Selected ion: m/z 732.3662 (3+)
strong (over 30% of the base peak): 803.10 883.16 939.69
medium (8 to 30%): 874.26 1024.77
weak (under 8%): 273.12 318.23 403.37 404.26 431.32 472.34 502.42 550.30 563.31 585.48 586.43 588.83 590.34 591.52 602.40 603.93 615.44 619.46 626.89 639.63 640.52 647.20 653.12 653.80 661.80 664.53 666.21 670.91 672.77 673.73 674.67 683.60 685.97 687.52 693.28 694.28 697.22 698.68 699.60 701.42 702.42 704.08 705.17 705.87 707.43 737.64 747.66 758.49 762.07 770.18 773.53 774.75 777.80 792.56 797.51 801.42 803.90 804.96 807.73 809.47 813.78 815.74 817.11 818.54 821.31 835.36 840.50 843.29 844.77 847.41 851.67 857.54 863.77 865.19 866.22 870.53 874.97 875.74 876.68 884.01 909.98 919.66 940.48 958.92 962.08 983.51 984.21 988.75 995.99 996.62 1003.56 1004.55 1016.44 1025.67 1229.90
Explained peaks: 809.47 y7+, 1003.56 y8+, 615.44 y10++, 737.64 y12++, 803.10 y13++, 883.16 y14++, 939.69 y15++, 995.99 y16++, 1024.77 y17++, 318.23 b3+, 431.32 b4+, 874.26 y14-H2O++, 1004.55 y8+ isotope
Top hit: FGIIC[Carbamidomethyl]MEDLIH[Carbamidomethyl]EIYTVGK
Posterior probability: 85%
Could also be: FGIIC[Carbamidomethyl]MEDLIHE[Carbamidomethyl]IYTVGK (5%)
Positional isomers that this scan does not fully resolve.
Modified residues: carbamidomethylation on C5 and carbamidomethylation on H11 | Chemical formula: C99H155N23O29S2 | Error: -1.6 ppm | Explained intensity: 57% | Bonds covered: 9 of 17 | Order not shown by the fragments: E7-D8, E12-K18

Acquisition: Species listed for the study: Mus musculus and Rattus norvegicus. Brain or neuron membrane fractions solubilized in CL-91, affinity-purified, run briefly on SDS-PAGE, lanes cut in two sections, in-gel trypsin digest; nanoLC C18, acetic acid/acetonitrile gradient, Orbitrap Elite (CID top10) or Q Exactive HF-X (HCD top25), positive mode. The sample: material: brain membrane fraction; treatment: affinity purification with anti-GBRG2; method: Orbitrap Elite, CID top10. Peptides were produced with trypsin as the protease. Ions fragmented via CID. Fragment m/z values are accurate only to about 0.5.